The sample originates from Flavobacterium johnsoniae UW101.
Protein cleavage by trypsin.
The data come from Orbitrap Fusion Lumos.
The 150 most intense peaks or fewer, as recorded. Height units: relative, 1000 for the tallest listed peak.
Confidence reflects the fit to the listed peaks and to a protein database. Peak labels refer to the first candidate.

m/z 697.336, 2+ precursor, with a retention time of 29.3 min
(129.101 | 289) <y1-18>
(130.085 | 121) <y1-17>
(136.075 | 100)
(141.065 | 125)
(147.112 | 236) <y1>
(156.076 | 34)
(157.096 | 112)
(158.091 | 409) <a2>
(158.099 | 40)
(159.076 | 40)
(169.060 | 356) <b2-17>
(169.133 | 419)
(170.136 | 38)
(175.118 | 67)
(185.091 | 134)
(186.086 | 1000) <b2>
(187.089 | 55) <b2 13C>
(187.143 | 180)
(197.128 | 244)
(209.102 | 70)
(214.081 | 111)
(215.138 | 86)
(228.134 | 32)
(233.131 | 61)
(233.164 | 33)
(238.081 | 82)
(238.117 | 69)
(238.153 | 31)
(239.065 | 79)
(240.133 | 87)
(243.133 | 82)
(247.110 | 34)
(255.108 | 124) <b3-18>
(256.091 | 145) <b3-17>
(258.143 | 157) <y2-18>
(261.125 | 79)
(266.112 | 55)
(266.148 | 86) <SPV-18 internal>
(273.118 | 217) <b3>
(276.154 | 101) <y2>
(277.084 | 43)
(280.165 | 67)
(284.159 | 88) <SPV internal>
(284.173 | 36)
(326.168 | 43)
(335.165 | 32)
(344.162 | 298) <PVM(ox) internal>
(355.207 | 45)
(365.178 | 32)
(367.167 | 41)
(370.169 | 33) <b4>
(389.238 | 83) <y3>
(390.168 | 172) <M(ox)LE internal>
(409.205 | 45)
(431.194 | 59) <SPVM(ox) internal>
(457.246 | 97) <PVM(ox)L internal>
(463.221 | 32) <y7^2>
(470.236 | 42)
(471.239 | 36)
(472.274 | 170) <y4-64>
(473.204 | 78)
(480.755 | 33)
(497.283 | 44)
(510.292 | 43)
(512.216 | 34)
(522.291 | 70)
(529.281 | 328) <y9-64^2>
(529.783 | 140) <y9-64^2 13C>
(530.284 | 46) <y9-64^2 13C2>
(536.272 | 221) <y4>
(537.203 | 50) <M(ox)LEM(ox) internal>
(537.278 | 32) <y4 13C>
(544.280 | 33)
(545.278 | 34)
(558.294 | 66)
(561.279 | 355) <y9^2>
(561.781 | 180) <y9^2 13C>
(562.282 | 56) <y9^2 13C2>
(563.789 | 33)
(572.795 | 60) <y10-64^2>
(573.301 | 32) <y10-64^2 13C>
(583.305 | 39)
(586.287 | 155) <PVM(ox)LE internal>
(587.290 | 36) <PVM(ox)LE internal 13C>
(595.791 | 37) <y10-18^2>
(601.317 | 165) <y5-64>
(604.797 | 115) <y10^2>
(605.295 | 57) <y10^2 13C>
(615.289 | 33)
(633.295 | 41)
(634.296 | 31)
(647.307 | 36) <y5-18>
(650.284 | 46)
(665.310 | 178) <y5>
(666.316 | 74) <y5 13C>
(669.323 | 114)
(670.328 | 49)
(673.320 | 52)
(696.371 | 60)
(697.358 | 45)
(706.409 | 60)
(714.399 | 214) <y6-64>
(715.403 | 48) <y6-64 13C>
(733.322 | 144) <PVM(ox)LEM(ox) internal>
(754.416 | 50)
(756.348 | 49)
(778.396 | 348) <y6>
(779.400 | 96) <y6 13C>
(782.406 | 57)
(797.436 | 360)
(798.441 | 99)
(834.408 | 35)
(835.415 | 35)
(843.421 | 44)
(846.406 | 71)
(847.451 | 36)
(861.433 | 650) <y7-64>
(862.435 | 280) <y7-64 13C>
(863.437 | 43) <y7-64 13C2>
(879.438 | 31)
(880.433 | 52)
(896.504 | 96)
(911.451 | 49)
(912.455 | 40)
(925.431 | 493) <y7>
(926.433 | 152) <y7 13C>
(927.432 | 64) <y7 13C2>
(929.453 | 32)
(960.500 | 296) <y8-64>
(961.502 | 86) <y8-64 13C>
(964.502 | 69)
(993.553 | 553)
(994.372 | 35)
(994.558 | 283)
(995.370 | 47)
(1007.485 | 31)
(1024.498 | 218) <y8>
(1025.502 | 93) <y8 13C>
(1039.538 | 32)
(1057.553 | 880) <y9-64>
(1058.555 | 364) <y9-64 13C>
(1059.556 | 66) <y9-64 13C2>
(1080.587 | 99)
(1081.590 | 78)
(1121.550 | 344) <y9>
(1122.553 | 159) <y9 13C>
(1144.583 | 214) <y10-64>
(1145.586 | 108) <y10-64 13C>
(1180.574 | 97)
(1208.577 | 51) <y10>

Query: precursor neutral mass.
First m/z − 1.00728, then × 2: 1392.657 Da.

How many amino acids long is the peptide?
12 residues long.

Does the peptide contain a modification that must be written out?
Yes, the peptide is modified: oxidation on M6 and oxidation on M9.

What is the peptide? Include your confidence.
NASPVM(ox)LEM(ox)IEK (very strong)
Probable co-eluting peptide: TLSEGSNPVYSIK (2+), giving b2 215.138, y4 510.292, y6 706.409, y9 964.502, y11 1180.574